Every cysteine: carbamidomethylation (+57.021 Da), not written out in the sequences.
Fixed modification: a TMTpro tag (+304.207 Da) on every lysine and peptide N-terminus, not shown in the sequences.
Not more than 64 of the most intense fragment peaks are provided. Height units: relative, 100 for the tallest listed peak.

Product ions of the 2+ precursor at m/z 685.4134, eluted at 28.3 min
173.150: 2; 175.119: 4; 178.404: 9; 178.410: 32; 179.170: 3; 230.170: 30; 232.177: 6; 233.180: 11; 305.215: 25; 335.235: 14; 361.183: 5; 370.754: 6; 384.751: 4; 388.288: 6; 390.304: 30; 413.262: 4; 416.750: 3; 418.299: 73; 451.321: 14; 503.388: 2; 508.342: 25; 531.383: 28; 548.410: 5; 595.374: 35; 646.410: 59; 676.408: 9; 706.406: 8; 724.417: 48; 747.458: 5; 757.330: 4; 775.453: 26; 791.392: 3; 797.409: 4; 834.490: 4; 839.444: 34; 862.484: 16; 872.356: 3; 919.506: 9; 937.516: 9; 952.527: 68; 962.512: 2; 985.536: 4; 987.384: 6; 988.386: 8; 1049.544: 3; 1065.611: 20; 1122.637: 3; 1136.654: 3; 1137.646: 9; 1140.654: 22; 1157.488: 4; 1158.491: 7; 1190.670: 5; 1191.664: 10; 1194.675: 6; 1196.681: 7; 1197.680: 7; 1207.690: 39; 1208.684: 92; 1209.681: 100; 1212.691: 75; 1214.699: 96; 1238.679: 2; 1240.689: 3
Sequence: ILDESGK (near certain)
Modifications: only the fixed ones
Precursor error: +0.9 ppm
Bonds covered: 6 of 6
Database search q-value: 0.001
Precursor neutral mass: 1368.812 Da
Cleavage: one end was not made by the enzyme
Matched peaks:
173.150: 2 ?; 175.119: 4 ?; 178.404: 9 ?; 178.410: 32 ?; 179.170: 3 ?; 230.170: 30 ?; 232.177: 6 ?; 233.180: 11 ?; 305.215: 25 whole tag; 335.235: 14 ?; 361.183: 5 ?; 370.754: 6 ?; 384.751: 4 ?; 388.288: 6 ?; 390.304: 30 a1; 413.262: 4 ?; 416.750: 3 ?; 418.299: 73 b1; 451.321: 14 y1; 503.388: 2 a2; 508.342: 25 y2; 531.383: 28 b2; 548.410: 5 ?; 595.374: 35 y3; 646.410: 59 b3; 676.408: 9 p-H2O++; 706.406: 8 y4-H2O; 724.417: 48 y4; 747.458: 5 a4; 757.330: 4 ?; 775.453: 26 b4; 791.392: 3 ?; 797.409: 4 ?; 834.490: 4 a5; 839.444: 34 y5; 862.484: 16 b5; 872.356: 3 ?; 919.506: 9 b6; 937.516: 9 ?; 952.527: 68 y6; 962.512: 2 ?; 985.536: 4 ?; 987.384: 6 ?; 988.386: 8 ?; 1049.544: 3 ?; 1065.611: 20 ?; 1122.637: 3 ?; 1136.654: 3 ?; 1137.646: 9 ?; 1140.654: 22 ?; 1157.488: 4 ?; 1158.491: 7 ?; 1190.670: 5 ?; 1191.664: 10 ?; 1194.675: 6 ?; 1196.681: 7 ?; 1197.680: 7 ?; 1207.690: 39 ?; 1208.684: 92 ?; 1209.681: 100 ?; 1212.691: 75 ?; 1214.699: 96 ?; 1238.679: 2 ?; 1240.689: 3 ?

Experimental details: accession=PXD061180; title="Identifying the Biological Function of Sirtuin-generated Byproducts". Organism: Homo sapiens. HCT116 NP-40 lysates treated 30 min with 1 mM metabolite or water, heated 48-58 °C, soluble fraction pooled, SP3 trypsin/LysC digestion, TMTpro labelling, basic RP fractionation (12 fractions), nanoLC-MS/MS on Orbitrap Fusion Lumos, HCD MS2. Sample conditions: strain: HCT116; material: cell lysate; extract: soluble fraction after 48-58 °C heat gradient; multiplexed treatments: water control, O-acetyl-ADP-ribose, ADP-ribose, nicotinamide, NAD, AMP (1 mM each). The protease used was trypsin. Acquisition: HCD on Orbitrap Fusion Lumos.